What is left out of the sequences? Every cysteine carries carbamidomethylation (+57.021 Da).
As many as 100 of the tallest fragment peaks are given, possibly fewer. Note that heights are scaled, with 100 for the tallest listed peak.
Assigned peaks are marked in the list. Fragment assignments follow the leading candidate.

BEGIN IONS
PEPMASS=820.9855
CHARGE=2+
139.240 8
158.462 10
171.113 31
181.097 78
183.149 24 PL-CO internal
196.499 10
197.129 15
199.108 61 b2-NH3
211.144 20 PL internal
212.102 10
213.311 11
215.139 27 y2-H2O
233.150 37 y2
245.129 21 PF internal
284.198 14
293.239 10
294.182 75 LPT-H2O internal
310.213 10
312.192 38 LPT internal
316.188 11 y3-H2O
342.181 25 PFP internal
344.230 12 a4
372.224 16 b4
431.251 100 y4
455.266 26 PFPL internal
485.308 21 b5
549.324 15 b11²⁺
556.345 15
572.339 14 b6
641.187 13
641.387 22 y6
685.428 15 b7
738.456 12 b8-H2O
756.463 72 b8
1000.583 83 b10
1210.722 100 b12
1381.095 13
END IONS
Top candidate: SKGVISLAPFPLPTIT (confident, 99%)
Modified residues: none | Chemical formula: C78H129N17O21 | Theoretical neutral mass: 1639.9549 Da | Bonds covered: 9 of 15 | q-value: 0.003 | Protein's organism: Caenorhabditis elegans | Precursor neutral mass: 1639.956 Da | Peptide ends: one end was not made by the enzyme | Order taken from the database: S1-V4, P9-F10, P13-T14, I15-T16

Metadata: The biological source of the sample is Caenorhabditis elegans. Experimental condition: strain: syp-4::ha(ie29); gfp::cosa-1(meIs8); genotype: HA-tagged SYP-4, GFP-tagged COSA-1; material: meiotic nuclei from germline; time: young adult (48 hours after L1); medium: peptone-enriched nematode growth medium with E. coli OP50; treatment: bait: anti-HA antibody (SYP-4::HA); extract: anti-HA immunoprecipitation, in-gel digestion. Digestion of the proteins employed chymotrypsin.